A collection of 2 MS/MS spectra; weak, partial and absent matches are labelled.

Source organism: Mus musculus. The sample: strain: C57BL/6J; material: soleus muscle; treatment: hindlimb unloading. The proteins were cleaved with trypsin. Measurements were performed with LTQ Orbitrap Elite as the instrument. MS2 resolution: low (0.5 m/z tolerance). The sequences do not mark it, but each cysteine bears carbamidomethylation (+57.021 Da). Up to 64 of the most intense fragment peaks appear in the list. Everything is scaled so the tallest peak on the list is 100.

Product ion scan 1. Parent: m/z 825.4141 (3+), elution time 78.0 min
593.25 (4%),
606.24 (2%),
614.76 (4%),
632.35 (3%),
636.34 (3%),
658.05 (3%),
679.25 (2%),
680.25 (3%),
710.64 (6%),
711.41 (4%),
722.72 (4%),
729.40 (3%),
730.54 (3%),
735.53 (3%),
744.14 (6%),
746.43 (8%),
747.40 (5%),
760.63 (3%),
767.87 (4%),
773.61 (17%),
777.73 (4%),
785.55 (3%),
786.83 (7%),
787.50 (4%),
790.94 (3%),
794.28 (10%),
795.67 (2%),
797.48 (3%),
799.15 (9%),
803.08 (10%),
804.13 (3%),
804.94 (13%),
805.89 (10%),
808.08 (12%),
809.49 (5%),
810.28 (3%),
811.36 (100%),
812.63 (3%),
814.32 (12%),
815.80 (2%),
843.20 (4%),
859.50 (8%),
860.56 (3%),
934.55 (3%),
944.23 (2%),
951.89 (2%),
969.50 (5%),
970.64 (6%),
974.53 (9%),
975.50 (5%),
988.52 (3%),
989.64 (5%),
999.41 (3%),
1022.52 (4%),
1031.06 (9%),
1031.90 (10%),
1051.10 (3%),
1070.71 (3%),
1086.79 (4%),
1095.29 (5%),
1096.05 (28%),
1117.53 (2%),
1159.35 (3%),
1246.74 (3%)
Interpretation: [Carbamyl]-IKELTERAEDEEEINAELTAK
Chance of being right: 75%
Other contenders: IK[Carbamyl]ELTERAEDEEEINAELTAK, 10%; something unlisted, 15%
The doubt is over which residue is modified.
Interpreted peaks, assuming the first:
593.25 (4%) ?,
606.24 (2%) ?,
614.76 (4%) ?,
632.35 (3%) y6,
636.34 (3%) ?,
658.05 (3%) ?,
679.25 (2%) ?,
680.25 (3%) ?,
710.64 (6%) ?,
711.41 (4%) ?,
722.72 (4%) ?,
729.40 (3%) ?,
730.54 (3%) ?,
735.53 (3%) ?,
744.14 (6%) ?,
746.43 (8%) y7,
747.40 (5%) y7 M+1,
760.63 (3%) ?,
767.87 (4%) ?,
773.61 (17%) y20+++,
777.73 (4%) ?,
785.55 (3%) ?,
786.83 (7%) ?,
787.50 (4%) ?,
790.94 (3%) ?,
794.28 (10%) ?,
795.67 (2%) ?,
797.48 (3%) ?,
799.15 (9%) ?,
803.08 (10%) ?,
804.13 (3%) ?,
804.94 (13%) ?,
805.89 (10%) ?,
808.08 (12%) ?,
809.49 (5%) ?,
810.28 (3%) ?,
811.36 (100%) ?,
812.63 (3%) ?,
814.32 (12%) ?,
815.80 (2%) ?,
843.20 (4%) ?,
859.50 (8%) ?,
860.56 (3%) ?,
934.55 (3%) ?,
944.23 (2%) ?,
951.89 (2%) ?,
969.50 (5%) ?,
970.64 (6%) ?,
974.53 (9%) y17++,
975.50 (5%) ?,
988.52 (3%) y9,
989.64 (5%) ?,
999.41 (3%) ?,
1022.52 (4%) ?,
1031.06 (9%) y18++,
1031.90 (10%) ?,
1051.10 (3%) ?,
1070.71 (3%) ?,
1086.79 (4%) ?,
1095.29 (5%) ?,
1096.05 (28%) ?,
1117.53 (2%) y10,
1159.35 (3%) ?,
1246.74 (3%) y11

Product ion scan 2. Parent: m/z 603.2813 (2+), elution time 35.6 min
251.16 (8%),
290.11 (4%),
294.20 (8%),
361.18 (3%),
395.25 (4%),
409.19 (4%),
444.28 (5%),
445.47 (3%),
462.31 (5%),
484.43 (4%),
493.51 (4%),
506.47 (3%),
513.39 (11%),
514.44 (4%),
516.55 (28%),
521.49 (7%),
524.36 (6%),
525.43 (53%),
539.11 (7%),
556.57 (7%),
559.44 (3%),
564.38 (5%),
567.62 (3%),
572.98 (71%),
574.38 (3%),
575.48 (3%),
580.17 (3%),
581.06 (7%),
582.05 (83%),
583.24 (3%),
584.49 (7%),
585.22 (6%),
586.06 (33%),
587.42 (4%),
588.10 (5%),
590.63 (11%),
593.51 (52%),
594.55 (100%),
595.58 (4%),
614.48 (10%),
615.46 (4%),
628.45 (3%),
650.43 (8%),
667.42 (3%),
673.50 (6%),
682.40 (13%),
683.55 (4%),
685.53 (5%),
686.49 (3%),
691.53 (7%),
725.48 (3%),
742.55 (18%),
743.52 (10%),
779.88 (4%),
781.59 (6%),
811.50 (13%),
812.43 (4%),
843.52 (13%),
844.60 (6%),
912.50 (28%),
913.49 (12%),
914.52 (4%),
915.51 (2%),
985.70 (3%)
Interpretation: [Carbamyl]-LHTESGEFSR
Chance of being right: 85%
Other contenders: something unlisted, 15%
Intensity explained: 37%
Interpreted peaks:
251.16 (8%) ?,
290.11 (4%) ?,
294.20 (8%) b2,
361.18 (3%) ?,
395.25 (4%) b3,
409.19 (4%) y3,
444.28 (5%) ?,
445.47 (3%) ?,
462.31 (5%) ?,
484.43 (4%) ?,
493.51 (4%) ?,
506.47 (3%) ?,
513.39 (11%) ?,
514.44 (4%) ?,
516.55 (28%) b9++ or y9-H2O++,
521.49 (7%) ?,
524.36 (6%) b4,
525.43 (53%) y9++,
539.11 (7%) ?,
556.57 (7%) ?,
559.44 (3%) ?,
564.38 (5%) ?,
567.62 (3%) ?,
572.98 (71%) ?,
574.38 (3%) ?,
575.48 (3%) ?,
580.17 (3%) ?,
581.06 (7%) ?,
582.05 (83%) ?,
583.24 (3%) ?,
584.49 (7%) ?,
585.22 (6%) ?,
586.06 (33%) ?,
587.42 (4%) ?,
588.10 (5%) ?,
590.63 (11%) ?,
593.51 (52%) ?,
594.55 (100%) parent-H2O++,
595.58 (4%) ?,
614.48 (10%) ?,
615.46 (4%) ?,
628.45 (3%) ?,
650.43 (8%) b6-H2O,
667.42 (3%) ?,
673.50 (6%) ?,
682.40 (13%) y6,
683.55 (4%) y6 M+1,
685.53 (5%) ?,
686.49 (3%) ?,
691.53 (7%) ?,
725.48 (3%) ?,
742.55 (18%) ?,
743.52 (10%) ?,
779.88 (4%) ?,
781.59 (6%) ?,
811.50 (13%) y7,
812.43 (4%) y7 M+1,
843.52 (13%) ?,
844.60 (6%) ?,
912.50 (28%) y8,
913.49 (12%) y8 M+1,
914.52 (4%) ?,
915.51 (2%) ?,
985.70 (3%) ?